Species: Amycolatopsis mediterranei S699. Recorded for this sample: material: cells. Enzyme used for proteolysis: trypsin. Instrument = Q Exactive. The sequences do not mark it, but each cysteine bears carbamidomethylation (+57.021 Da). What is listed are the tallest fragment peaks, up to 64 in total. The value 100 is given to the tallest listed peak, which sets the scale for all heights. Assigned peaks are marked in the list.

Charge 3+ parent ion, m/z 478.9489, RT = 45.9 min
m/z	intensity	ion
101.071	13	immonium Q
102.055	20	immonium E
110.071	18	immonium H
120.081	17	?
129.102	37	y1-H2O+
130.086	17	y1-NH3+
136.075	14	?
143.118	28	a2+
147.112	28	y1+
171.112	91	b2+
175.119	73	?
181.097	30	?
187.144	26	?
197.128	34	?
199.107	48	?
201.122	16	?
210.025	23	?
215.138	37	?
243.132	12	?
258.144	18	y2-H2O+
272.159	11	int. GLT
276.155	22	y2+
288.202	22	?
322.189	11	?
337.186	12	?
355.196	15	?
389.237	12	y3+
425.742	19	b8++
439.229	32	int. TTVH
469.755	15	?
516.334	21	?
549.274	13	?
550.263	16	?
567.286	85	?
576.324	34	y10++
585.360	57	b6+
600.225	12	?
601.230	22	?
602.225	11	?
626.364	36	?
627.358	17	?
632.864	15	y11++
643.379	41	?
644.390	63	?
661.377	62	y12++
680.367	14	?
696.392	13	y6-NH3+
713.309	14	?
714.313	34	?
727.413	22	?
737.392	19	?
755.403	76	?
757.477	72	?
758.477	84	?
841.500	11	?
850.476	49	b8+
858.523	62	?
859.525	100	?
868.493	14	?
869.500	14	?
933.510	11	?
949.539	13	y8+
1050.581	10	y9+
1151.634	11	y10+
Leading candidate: IGLTTVHQPVLEK
Probability: 99%
Molecular formula: C65H111N17O19; Precursor error: +0.5 ppm; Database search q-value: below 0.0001